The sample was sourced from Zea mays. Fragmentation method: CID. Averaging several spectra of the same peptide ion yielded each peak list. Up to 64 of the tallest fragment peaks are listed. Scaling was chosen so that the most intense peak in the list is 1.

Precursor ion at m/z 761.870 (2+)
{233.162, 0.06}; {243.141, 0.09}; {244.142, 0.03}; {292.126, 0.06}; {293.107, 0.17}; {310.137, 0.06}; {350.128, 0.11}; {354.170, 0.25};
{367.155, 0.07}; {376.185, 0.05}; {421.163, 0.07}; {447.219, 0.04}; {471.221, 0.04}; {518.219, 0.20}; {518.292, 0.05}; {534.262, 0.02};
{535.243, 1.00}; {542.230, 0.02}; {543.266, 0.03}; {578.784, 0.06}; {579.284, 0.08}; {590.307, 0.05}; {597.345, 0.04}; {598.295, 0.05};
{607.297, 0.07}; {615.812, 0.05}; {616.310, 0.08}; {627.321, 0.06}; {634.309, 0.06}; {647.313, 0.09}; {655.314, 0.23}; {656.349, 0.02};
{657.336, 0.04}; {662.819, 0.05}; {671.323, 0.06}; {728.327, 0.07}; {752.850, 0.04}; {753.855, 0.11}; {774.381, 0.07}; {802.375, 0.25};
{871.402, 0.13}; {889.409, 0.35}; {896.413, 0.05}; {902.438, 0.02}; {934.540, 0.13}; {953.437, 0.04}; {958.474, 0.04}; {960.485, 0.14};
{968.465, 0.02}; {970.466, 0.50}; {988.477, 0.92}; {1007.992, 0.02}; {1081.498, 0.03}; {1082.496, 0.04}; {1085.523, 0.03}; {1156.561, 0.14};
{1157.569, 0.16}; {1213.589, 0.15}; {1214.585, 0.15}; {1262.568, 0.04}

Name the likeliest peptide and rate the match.
FIDAAHFSVPAGQY
Certainty: 0.99

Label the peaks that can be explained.
y2 at 310.137 | y3 at 367.155 | y5 at 535.243 | y6 at 634.309 | y12 at 1262.568 | b3 at 376.185 | b4 at 447.219 | b6 at 655.314 | b7 at 802.375 | b8 at 889.409 | b9 at 988.477 | b10 at 1085.523 | b10++ at 543.266 | b11 at 1156.561 | b11++ at 578.784 | b12 at 1213.589 | b12++ at 607.297 | b13++ at 671.323 | y2-H2O at 292.126 | y2-NH3 at 293.107 | y3-NH3 at 350.128 | y4-NH3 at 421.163 | y5-NH3 at 518.219 | b2-H2O at 243.141 | b8-H2O at 871.402 | b9-H2O at 970.466 | b10-H2O++ at 534.262 | b12-H2O++ at 598.295 | b13-NH3++ at 662.819 | a2 at 233.162 | a6 at 627.321 | a7 at 774.381 | a9 at 960.485 | parent-H2O++ at 752.850 | int PAGQ at 354.170 | int HFSV at 471.221 | b2-H2O iso1 at 244.142 | b11++ iso1 at 579.284 | b11 iso1 at 1157.569 | b12 iso1 at 1214.585

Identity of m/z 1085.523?
The peak at m/z 1085.523 is assigned to b10, which represents the first 10 residues (FIDAAHFSVP), charge 1+.